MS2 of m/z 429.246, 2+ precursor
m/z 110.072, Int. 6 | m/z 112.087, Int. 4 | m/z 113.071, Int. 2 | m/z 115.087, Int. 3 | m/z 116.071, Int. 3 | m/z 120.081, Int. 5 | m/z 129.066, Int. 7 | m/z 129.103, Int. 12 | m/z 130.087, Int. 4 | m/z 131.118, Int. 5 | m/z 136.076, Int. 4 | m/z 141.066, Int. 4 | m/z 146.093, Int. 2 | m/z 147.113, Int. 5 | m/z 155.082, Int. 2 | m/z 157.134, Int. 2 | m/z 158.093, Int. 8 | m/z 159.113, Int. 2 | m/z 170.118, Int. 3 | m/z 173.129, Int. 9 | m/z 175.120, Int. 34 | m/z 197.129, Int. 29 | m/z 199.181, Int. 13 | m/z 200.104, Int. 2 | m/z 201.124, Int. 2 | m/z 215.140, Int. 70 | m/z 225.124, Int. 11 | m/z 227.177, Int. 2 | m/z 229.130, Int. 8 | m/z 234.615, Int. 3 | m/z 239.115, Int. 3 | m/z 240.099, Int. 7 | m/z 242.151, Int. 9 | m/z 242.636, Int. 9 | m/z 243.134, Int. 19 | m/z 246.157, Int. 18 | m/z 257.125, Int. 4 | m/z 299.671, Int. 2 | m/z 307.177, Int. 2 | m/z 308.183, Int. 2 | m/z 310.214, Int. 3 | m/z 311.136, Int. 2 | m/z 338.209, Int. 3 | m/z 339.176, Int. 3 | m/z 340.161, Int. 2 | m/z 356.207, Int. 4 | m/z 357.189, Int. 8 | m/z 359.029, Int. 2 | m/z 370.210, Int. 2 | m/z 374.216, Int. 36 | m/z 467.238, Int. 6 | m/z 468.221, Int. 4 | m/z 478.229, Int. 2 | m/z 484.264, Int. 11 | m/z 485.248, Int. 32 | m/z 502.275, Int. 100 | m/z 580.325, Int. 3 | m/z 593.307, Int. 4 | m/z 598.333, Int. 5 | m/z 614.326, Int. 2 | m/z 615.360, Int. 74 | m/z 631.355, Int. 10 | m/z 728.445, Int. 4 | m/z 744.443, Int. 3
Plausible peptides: {"ELIQQAR": "99%"}
Cleavages seen: 6 of 6
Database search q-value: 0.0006
Measured neutral mass: 856.477 Da
Order not fixed by the main ion series: none
Fragment ions: 502.275 = y4, 615.360 = y5, 215.140 = a2, 374.216 = y3, 175.120 = y1, 485.248 = y4-NH3, 243.134 = b2, 246.157 = y2, 199.181 = int LI-CO, 484.264 = y4-H2O, 225.124 = b2-H2O, 242.151 = int IQ, 357.189 = y3-NH3, 229.130 = y2-NH3, 158.093 = y1-NH3, 598.333 = y5-NH3, 257.125 = int QQ, 728.445 = y6, 356.207 = y3-H2O, 112.087 = immonium R-NH3, 338.209 = b3-H2O, 370.210 = int IQQ, 227.177 = int LI, 308.183 = y5^2, 200.104 = int QA, 299.671 = y5-NH3^2

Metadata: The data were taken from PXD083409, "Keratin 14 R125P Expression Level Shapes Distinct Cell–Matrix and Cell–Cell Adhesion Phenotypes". Sample organism: Homo sapiens. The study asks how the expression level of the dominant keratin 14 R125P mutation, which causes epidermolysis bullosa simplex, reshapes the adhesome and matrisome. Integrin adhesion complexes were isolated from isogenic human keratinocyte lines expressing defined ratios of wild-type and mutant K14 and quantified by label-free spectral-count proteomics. Digest: trypsin. Acquired on Q Exactive HF.